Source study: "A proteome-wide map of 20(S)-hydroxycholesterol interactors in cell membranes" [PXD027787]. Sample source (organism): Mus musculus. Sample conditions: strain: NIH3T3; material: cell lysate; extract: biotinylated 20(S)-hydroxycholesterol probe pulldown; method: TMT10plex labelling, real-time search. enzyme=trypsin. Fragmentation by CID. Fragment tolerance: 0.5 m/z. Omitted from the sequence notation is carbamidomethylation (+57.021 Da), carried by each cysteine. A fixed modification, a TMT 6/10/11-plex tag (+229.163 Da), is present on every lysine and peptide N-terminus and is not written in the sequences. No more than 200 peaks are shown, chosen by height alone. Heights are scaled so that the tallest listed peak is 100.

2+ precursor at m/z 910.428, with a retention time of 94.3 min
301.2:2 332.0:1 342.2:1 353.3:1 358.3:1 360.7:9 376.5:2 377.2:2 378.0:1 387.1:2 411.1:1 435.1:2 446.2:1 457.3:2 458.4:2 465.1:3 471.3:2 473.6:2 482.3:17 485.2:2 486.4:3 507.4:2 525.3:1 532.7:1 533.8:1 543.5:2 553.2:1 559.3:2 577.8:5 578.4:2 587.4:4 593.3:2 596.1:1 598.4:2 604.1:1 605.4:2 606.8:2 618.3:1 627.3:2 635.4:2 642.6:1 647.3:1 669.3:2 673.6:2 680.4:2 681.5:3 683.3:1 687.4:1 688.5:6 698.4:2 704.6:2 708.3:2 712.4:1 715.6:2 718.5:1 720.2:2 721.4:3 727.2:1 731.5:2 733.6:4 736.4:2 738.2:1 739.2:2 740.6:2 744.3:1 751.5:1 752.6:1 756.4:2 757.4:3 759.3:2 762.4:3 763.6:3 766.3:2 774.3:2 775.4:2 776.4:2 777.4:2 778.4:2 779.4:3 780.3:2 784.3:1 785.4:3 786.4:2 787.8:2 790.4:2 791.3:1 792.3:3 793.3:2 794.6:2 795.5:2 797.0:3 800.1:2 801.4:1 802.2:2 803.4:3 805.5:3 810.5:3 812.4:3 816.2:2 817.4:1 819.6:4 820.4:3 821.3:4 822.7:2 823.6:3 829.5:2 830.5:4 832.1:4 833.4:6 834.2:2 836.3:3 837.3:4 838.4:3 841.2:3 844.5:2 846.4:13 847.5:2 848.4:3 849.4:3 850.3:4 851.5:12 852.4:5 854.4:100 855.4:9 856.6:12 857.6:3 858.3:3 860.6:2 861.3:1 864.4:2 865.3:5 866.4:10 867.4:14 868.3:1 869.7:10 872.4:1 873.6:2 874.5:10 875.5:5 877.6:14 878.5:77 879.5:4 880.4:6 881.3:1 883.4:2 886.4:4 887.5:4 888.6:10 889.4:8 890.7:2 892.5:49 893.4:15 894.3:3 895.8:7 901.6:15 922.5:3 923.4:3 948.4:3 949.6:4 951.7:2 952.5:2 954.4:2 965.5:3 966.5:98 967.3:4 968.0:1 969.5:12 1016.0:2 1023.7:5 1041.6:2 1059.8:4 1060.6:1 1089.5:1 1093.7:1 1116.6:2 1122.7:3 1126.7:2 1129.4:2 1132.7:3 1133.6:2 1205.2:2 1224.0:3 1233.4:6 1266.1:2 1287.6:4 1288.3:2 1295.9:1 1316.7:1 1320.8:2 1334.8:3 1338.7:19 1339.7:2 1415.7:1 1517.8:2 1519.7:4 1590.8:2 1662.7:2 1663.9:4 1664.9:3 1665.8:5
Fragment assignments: 482.3: y3 | 486.4: b3 | 559.3: a4 | 587.4: b4 | 680.4: y5-H2O | 688.5: b5 | 779.4: y6-H2O | 823.6: a6 | 851.5: b6 | 852.4: b6 M+1 | 854.4: y7 | 855.4: y7 M+1 | 901.6: prec-H2O^2+ | 966.5: b7 | 969.5: y8 | 1023.7: b8 | 1122.7: b9 | 1338.7: b11 | 1339.7: b11 M+1 | 1519.7: y13
Sequences that fit:
  AGQTTYN(deam)GVTDCFR 99%
PTMs: deamidation on N7; Calculated monoisotopic mass: 1818.8410 Da; Share of listed intensity explained: 34%; Backbone bonds with an ion: 9 of 13; Protein's organism: Mus musculus; Order taken from the database: G2-Q3, T10-D11, C12-R14